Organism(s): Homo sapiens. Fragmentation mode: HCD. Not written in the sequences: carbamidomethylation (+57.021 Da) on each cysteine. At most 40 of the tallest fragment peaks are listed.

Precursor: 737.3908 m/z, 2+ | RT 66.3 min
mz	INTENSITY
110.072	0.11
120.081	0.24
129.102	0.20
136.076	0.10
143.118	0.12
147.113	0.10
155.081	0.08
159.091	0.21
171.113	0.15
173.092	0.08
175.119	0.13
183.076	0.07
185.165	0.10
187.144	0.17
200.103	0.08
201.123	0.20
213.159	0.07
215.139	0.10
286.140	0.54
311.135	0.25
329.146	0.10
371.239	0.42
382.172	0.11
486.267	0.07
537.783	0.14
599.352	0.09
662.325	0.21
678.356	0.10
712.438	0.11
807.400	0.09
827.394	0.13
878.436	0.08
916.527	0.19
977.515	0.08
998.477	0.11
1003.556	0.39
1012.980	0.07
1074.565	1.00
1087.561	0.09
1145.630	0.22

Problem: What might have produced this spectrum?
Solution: EAQAASGFLLDPVR, probability 0.99

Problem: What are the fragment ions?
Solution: 175.12 = y1, 371.24 = y3, 486.27 = y4, 599.35 = y5, 712.44 = y6, 916.53 = y8, 1003.56 = y9, 1145.63 = y11, 329.15 = b3, 183.08 = b2-H2O, 311.14 = b3-H2O, 382.17 = b4-H2O, 173.09 = a2, 120.08 = imm. F

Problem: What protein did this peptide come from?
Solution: Plectin (PLEC, Q15149), residues 2868 to 2881.

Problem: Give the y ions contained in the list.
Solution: y1, y3, y4, y5, y6, y8, y9 and y11.